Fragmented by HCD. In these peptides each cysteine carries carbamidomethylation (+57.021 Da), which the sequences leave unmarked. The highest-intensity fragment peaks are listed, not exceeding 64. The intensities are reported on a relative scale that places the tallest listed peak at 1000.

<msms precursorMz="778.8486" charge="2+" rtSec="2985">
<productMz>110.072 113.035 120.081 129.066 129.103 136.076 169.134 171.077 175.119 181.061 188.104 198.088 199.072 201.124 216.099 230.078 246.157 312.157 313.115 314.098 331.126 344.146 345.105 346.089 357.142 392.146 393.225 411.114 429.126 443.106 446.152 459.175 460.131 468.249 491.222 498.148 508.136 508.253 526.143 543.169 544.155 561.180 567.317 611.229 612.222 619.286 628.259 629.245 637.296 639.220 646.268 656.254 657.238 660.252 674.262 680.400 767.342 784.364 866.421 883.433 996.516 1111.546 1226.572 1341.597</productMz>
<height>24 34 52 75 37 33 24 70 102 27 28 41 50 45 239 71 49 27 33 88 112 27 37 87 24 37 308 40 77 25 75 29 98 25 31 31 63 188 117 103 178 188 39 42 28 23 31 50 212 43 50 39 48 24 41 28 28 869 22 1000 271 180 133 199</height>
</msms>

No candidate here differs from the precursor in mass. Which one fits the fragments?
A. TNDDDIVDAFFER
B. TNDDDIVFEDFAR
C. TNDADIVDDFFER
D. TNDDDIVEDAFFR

TNDDDIVFEDFAR, candidate B. Matched b and y ions: 12 for A, 16 for B, 5 for C and 12 for D.

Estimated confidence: 98%
Assignments: 120.081 immonium F, 175.119 y1, 188.104 a2, 198.088 b2-H2O, 199.072 b2-NH3, 216.099 b2, 230.078 internal ND, 246.157 y2, 313.115 b3-H2O, 314.098 b3-NH3, 331.126 b3, 344.146 internal DDI, 345.105 internal NDD, 346.089 internal DDD, 392.146 internal FED, 393.225 y3, 429.126 b4-NH3, 446.152 b4, 459.175 internal DDDI, 460.131 internal NDDD, 491.222 y4-NH3, 508.253 y4, 543.169 b5-H2O, 544.155 b5-NH3, 561.180 b5, 619.286 y5-H2O, 637.296 y5, 646.268 a6, 656.254 b6-H2O, 657.238 b6-NH3, 674.262 b6, 767.342 y6-NH3, 784.364 y6, 883.433 y7, 996.516 y8, 1111.546 y9, 1226.572 y10, 1341.597 y11